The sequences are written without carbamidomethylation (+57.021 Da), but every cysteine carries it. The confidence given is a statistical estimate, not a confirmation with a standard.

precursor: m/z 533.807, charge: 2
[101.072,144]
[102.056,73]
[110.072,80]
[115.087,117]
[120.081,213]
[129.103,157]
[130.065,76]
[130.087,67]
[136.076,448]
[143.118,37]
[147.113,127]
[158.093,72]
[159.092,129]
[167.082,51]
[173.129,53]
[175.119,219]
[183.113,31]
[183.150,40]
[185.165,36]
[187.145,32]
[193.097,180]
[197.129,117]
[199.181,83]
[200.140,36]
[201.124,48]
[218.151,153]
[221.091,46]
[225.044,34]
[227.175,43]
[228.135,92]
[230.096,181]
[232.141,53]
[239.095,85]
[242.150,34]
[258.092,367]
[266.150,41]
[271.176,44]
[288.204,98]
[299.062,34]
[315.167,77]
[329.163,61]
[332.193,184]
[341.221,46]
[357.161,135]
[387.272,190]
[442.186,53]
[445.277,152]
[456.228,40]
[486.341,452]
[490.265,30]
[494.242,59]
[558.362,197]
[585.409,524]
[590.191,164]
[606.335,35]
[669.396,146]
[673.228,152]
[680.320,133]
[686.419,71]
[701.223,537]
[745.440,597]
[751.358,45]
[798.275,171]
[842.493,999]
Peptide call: [Gln->pyro-Glu]-QLPCVVVLR
ID confidence: almost certain, 99%
Other contenders: n/a
Molecular formula: C48H83N13O12S; Taxon: Trypanosoma brucei; Precursor neutral mass: 1065.599 Da; Order not fixed by the main ion series: Q1-L2
What each peak is: 175.119 y1; 288.204 y2; 387.272 y3; 486.341 y4; 585.409 y5; 745.440 y6; 842.493 y7; 158.093 y1-NH3; 271.176 y2-NH3; 197.129 a2; 357.161 int. PCV; 456.228 int. PCVV; 101.072 immonium Q

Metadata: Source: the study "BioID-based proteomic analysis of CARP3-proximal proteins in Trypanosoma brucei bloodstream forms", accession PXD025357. The sample material stems from Trypanosoma brucei. Conditions of this sample: material: cells; time: bloodstream form. Proteolytic enzyme: trypsin. The instrument used was Q Exactive. Multiply charged fragments may be listed at their singly charged m/z, since the data were charge-deconvoluted.